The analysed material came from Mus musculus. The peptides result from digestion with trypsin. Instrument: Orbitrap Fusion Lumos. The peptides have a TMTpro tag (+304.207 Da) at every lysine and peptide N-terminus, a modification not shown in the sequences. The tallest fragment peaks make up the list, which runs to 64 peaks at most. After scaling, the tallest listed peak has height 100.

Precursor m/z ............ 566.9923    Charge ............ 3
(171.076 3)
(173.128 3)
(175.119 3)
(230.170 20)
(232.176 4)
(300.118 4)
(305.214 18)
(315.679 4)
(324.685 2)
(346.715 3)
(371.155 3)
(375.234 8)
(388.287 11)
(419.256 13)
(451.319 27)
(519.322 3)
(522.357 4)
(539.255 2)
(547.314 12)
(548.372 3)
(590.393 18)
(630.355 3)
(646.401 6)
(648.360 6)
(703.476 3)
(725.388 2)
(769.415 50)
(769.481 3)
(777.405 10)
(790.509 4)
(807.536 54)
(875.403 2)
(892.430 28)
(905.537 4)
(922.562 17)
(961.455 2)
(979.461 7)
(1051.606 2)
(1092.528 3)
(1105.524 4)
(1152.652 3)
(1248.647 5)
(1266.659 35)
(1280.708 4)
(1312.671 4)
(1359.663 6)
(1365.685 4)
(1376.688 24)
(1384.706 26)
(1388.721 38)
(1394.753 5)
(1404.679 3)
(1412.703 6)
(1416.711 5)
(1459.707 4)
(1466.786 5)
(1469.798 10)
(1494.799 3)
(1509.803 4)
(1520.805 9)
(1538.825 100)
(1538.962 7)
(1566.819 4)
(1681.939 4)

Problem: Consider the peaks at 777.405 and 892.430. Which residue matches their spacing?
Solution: gap=115.025; residue=aspartate (D); residue mass=115.027

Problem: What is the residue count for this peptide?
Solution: It has 9 residues.

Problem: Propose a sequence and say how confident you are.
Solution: NQTEDSLRK [99%]

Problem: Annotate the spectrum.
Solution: 807.54 is y4; 892.43 is b5; 451.32 is y1; 305.21 is tag ion; 590.39 is y2-17; 922.56 is y5; 419.26 is b1; 547.31 is b2; 777.41 is b4; 979.46 is b6; 648.36 is b3; 1248.65 is b8; 1280.71 is y8; 790.51 is y4-17; 905.54 is y5-17; 1152.65 is y7; 703.48 is y3-17; 519.32 is a2; 630.36 is b3-18; 961.46 is b6-18; 875.40 is b5-17; 1051.61 is y6